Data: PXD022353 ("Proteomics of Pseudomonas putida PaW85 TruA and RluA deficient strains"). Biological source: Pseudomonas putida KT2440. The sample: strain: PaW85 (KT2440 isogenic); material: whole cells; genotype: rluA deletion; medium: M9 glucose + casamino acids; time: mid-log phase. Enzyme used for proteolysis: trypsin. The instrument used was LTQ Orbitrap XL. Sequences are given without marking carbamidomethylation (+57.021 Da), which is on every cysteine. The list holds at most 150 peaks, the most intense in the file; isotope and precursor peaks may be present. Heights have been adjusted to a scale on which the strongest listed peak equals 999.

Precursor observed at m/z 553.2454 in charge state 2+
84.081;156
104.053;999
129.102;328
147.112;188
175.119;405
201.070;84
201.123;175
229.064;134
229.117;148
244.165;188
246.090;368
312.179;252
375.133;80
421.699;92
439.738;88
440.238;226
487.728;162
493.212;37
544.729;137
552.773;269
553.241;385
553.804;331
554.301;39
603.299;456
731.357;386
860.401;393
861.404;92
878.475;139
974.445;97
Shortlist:
1. MNEQYQHR (0.99)
Mods: none; Chemical formula: C45H68N16O15S; Precursor error: -0.7 ppm; Share of listed intensity explained: 63%; Backbone bonds with an ion: 7 of 7; Organism: Pseudomonas putida
Annotation: 104.053 = immonium M; 175.119 = y1; 229.064 = b2-17; 246.090 = b2; 312.179 = y2; 375.133 = b3; 421.699 = y6-18^2+; 440.238 = y3; 487.728 = y7^2+; 544.729 = prec-17^2+; 603.299 = y4; 731.357 = y5; 860.401 = y6; 861.404 = y6 iso1; 974.445 = y7